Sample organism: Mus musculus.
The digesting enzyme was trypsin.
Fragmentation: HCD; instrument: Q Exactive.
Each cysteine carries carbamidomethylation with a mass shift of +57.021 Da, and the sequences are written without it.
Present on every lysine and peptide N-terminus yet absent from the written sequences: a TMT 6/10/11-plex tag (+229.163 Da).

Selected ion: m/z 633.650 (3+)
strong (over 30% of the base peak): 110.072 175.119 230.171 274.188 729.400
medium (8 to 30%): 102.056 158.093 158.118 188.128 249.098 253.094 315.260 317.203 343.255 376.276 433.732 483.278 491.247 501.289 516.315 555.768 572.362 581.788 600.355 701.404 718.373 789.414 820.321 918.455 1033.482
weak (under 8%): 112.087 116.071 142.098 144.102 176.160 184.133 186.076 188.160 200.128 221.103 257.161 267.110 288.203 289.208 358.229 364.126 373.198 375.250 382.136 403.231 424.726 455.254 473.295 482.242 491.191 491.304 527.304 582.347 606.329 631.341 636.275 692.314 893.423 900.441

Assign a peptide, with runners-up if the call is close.
* SPSVEHDEASDLEVR (confidence 99%)

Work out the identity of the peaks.
102.056  imm E
110.072  imm H
112.087  imm R-17
158.093  y1-17
175.119  y1
230.171  cleaved tag
249.098  internal EH-18
253.094  internal HD
257.161  y2-17
267.110  internal EH
274.188  y2
289.208  a1
317.203  b1
364.126  internal EHD-18
382.136  internal EHD
403.231  y3
424.726  b6-18^2+
433.732  b6^2+
473.295  a3
482.242  b7-18^2+
483.278  b3-18
491.247  b7^2+
501.289  b3
516.315  y4
555.768  b8^2+
572.362  a4
582.347  b4-18
600.355  b4
631.341  y5
692.314  b11^2+
701.404  a5
718.373  y6
729.400  b5
789.414  y7
900.441  y8-18
918.455  y8
1033.482  y9

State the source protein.
Smoothelin-like protein 2 (Smtnl2, Q8CI12), residues 129 to 143.

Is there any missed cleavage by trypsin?
Count: 0.

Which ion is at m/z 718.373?
What appears at m/z 718.373 is y6, namely the last 6 residues (SDLEVR), charge 1+.

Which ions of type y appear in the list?
y1, y2, y3, y4, y5, y6, y7, y8 and y9.